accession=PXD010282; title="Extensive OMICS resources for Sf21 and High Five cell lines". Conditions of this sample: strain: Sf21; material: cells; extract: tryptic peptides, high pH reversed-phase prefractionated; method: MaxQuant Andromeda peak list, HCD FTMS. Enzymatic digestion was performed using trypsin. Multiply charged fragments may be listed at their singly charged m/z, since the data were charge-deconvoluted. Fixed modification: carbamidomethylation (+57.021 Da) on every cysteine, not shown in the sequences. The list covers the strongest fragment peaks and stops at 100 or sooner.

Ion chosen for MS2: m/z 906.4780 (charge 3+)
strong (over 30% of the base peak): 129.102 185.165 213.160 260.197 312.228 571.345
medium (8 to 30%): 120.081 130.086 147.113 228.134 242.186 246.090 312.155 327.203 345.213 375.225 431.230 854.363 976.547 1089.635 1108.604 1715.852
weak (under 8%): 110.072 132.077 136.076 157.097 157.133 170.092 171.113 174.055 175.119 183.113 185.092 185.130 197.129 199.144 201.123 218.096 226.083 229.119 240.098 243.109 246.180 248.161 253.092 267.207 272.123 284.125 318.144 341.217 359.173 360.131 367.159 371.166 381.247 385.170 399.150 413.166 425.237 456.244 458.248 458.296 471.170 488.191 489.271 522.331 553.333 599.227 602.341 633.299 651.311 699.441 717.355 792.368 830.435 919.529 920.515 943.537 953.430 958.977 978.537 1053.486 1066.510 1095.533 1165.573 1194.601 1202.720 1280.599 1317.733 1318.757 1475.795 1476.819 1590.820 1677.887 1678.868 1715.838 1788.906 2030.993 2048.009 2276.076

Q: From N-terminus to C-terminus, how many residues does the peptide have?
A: Number of residues: 25.

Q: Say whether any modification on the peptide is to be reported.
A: None.

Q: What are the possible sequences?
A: LVVINMNQQSDSADLLGGYKPVDLK
How sure: almost certain, 99%
Other possibilities: none close

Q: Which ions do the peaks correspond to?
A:
147.11 y1
260.20 y2
375.23 y3
571.35 y5
699.44 y6
919.53 y8
976.55 y9
1089.64 y10
1202.72 y11
1317.73 y12
1475.80 y14
1590.82 y15
1677.89 y16
2048.01 y19
213.16 b2
312.23 b3
129.10 y1-H2O
130.09 y1-NH3
242.19 y2-H2O
553.33 y5-H2O
341.22 y6-H2O(2+)
830.44 y16-H2O(2+)
1788.91 y17-NH3
958.98 y18-NH3(2+)
2030.99 y19-NH3
2276.08 y21-NH3
1194.60 y22-H2O(2+)
522.33 b5-NH3
185.17 a2
171.11 int LG
197.13 int PV
199.14 int VV
201.12 int DL-CO
218.10 int NM-CO
228.13 int IN
229.12 int DL
243.11 int NQ
246.09 int NM
312.16 int PVD
327.20 int VIN
359.17 int INM
360.13 int NMN
371.17 int NQQ
425.24 int PVDL
488.19 int NMNQ
136.08 immonium Y